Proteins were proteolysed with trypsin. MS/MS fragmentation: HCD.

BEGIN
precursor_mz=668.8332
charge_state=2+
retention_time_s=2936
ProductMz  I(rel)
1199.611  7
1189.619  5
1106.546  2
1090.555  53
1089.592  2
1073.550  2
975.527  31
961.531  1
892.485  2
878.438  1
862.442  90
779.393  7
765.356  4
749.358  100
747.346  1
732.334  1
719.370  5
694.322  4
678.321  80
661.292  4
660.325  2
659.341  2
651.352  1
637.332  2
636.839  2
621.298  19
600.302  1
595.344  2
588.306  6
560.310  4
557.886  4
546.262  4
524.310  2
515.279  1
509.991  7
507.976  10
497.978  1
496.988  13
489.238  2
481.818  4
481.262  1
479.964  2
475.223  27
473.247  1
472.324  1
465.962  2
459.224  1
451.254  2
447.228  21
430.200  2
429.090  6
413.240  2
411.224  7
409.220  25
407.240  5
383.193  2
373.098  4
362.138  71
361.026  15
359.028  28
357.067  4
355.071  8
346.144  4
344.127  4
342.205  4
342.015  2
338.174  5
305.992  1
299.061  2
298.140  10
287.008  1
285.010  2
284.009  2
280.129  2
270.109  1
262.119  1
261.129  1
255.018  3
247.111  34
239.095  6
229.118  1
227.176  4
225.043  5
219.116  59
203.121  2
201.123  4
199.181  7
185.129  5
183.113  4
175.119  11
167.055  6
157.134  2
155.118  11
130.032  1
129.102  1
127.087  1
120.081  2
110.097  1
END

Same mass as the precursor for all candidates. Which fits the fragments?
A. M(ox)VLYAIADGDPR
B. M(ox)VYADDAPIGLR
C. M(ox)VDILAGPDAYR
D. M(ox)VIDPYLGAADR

Option: C; peptide: M(ox)VDILAGPDAYR. Matched fragment ions of the b and y series: 5 for A, 4 for B, 14 for C and 8 for D.

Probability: 99%
Marked peaks:
175.119 y1 +R
409.220 y3 +AY
621.298 y5 +PD
678.321 y6 +G
749.358 y7 +A
862.442 y8 +L
975.527 y9 +I
1090.555 y10 +D
1189.619 y11 +V
247.111 b2 +M(ox)V
362.138 b3 +D
475.223 b4 +I
588.306 b5 +L
659.341 b6 +A
661.292 y6-NH3
732.334 y7-NH3
183.113 b2-CH4SO
298.140 b3-CH4SO
344.127 b3-H2O
411.224 b4-CH4SO
524.310 b5-CH4SO
595.344 b6-CH4SO
219.116 a2
447.228 a4
560.310 a5
660.325 parent-NH3++
157.134 int. LA-CO
185.129 int. LA
199.181 int. IL-CO
201.123 int. DI-CO
227.176 int. IL
229.118 int. DI
270.109 int. GPD
342.205 int. DIL
413.240 int. DILA